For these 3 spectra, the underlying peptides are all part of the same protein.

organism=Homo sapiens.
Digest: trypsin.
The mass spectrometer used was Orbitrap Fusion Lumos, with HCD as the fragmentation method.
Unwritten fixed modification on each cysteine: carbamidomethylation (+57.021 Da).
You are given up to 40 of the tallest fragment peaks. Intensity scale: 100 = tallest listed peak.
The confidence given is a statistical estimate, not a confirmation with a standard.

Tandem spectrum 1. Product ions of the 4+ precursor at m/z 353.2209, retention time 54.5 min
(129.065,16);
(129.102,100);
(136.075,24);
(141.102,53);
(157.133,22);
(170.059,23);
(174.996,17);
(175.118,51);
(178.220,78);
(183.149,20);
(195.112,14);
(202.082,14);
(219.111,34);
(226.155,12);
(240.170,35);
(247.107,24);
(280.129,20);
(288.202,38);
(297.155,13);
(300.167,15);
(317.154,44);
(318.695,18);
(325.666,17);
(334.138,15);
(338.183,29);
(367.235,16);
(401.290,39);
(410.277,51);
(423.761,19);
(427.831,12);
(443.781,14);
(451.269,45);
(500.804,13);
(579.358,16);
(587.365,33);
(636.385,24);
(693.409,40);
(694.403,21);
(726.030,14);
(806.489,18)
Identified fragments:
y1	175.118
y2	338.183
y3	451.269
y4	693.409
y5	806.489
y7(2+)	500.804
b4	410.277
b6-17	587.365
a2	157.133
Imm-Y	136.075
Sequences that fit: {"ALKPPPIK[GG]LYR": "high, 90%", "ALK[GG]PPPIKLYR": "very low, 10%"}

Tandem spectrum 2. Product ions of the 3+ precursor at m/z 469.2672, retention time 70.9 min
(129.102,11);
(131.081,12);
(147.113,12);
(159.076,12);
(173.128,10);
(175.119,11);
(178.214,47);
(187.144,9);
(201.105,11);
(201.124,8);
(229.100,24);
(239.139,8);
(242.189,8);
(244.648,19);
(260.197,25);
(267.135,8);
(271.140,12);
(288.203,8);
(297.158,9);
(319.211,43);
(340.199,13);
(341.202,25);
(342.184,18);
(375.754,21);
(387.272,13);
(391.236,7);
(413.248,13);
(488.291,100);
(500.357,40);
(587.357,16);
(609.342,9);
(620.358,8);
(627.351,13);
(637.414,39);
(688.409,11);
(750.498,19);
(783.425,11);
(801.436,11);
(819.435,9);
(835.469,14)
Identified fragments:
y1	147.113
y2	260.197
y3	391.236
y4	488.291
y4(2+)	244.648
y5	587.357
y6	688.409
y7	835.469
b2	159.076
b7	819.435
y1-18	129.102
b7-18	801.436
a2	131.081
internal-PML	342.184
internal-LGK[GG]	413.248
Sequences that fit: {"GTLGK[GG]FTVPMLK": "very high, 99%"}

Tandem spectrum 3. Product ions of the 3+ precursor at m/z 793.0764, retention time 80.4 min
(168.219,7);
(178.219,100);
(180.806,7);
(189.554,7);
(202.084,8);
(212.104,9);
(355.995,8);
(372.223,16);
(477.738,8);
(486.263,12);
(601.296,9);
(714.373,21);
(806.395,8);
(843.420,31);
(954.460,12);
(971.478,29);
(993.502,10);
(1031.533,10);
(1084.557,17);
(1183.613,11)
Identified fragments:
y4	372.223
y5	486.263
y6	601.296
y7	714.373
y8	843.420
y9	971.478
y10	1084.557
y11	1183.613
b2	202.084
b8	1031.533
y9-17	954.460
y9-17(2+)	477.738
internal-NP	212.104
Sequences that fit: {"NSVNFK[GG]NIYVLQELDNPGAK": "very high, 99%"}

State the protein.
X-ray repair cross-complementing protein 6 (XRCC6, P12956).

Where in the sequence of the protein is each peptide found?
NSVNFKNIYVLQELDNPGAK (95-114), ALKPPPIKLYR (280-290), GTLGKFTVPMLK (571-582).

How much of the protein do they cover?
Coverage: 43 of 609 residues, 7%.